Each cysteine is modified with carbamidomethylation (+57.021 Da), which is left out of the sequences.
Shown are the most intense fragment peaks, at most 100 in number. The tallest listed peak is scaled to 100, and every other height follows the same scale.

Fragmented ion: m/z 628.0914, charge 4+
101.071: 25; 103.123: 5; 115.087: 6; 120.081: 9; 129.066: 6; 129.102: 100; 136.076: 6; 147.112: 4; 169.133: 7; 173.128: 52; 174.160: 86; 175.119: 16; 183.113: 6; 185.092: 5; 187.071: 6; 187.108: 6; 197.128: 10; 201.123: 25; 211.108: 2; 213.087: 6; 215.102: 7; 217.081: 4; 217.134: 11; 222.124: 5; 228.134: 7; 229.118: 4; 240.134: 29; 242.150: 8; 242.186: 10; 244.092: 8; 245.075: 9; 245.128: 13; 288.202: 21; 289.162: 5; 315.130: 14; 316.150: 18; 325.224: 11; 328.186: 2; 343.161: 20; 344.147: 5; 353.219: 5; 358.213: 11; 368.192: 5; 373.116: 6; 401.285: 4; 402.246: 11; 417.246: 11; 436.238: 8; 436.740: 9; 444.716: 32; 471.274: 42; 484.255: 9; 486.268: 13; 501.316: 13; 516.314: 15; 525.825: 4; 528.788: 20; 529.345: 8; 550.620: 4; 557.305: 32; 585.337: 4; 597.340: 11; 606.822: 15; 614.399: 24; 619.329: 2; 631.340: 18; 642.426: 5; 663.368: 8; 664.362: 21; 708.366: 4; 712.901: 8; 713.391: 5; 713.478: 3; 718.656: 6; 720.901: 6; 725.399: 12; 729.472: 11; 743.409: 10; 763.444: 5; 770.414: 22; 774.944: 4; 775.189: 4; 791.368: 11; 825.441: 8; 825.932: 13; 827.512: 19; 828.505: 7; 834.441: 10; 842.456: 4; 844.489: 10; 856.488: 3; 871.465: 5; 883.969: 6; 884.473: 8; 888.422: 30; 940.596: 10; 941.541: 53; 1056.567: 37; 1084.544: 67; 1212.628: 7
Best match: EKPFLQVQDVIKPVPCDVEIR
Confidence: high
PTMs: only the fixed ones
Chemical formula: C113H185N29O33S
Error: -1.8 ppm
Bonds covered: 14 of 20
Source protein: Alveolin domain containing intermediate filament IMC1 (BN1205_024030, A0A0F7V263)
Residues: 392-412
Species: Toxoplasma gondii
Fragment matches:
101.071: imm. Q
120.081: imm. F
175.119: y1
240.134: b2-H2O
288.202: y2
325.224: KPV internal
328.186: DVI internal
343.161: VQD internal
344.147: DVE internal
358.213: PFL internal
373.116: PCD internal
417.246: y3
444.716: y7++
484.255: b4-H2O
486.268: PFLQ internal
516.314: y4
585.337: PFLQV internal
597.340: b5-H2O
606.822: y10++
631.340: y5
663.368: y11++
712.901: y12++
725.399: b6-H2O
743.409: b6
770.414: y13++
791.368: y6
825.441: b7-NH3
825.932: y14-NH3++
834.441: y14++
883.969: y15++
884.473: y15++ 13C
888.422: y7
1084.544: y9
1212.628: y10

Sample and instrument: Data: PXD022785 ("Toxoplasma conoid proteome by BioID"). This one is from Toxoplasma gondii RH. Sample details: strain: RH Δku80 TATi; material: tachyzoites; treatment: biotin; dose: 150 µM; time: 24 h; medium: ED1 medium in human foreskin fibroblasts; extract: streptavidin pulldown. The protease used was trypsin. Measured on Q Exactive.